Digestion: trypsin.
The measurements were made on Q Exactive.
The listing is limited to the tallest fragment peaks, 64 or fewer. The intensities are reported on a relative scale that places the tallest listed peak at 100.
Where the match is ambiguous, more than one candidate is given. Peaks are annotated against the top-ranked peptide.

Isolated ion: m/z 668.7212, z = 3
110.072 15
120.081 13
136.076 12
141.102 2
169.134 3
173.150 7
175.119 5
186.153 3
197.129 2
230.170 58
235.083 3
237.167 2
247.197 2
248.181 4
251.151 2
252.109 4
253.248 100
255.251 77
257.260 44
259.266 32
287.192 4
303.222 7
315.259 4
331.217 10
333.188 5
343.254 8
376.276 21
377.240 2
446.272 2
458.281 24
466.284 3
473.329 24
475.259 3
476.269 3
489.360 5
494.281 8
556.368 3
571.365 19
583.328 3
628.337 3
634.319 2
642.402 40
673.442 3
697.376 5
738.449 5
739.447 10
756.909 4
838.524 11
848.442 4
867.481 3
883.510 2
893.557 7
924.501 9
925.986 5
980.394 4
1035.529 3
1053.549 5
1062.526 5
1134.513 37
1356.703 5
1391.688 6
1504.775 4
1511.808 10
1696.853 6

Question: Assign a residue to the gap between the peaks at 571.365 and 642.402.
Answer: With a residue mass of 71.037, alanine (A) matches the gap of 71.037.

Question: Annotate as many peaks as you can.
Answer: immonium H = 110.072, y1 = 175.119, intact tag = 230.170, a1 = 315.259, y3 = 333.188, b1 = 343.254, y4 = 446.272, b2 = 458.281, b3 = 571.365, y5 = 583.328, b4 = 642.402, y6 = 697.376, b6 = 838.524, y8 = 867.481, y9 = 924.501, y10-H2O = 1035.529, y10 = 1053.549

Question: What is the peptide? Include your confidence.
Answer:
1) (+229.16)-IDIAPVIEGAVNHIASR (0.99)

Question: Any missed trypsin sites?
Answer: None present.

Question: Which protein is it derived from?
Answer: Actin-related protein 7 (KIW84_055812, A0A9D4WZK1, Pisum sativum), residues 150 to 166.

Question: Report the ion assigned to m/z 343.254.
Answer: The ion b1 gives the peak at m/z 343.254; it corresponds to the first residue (I), charge 1+.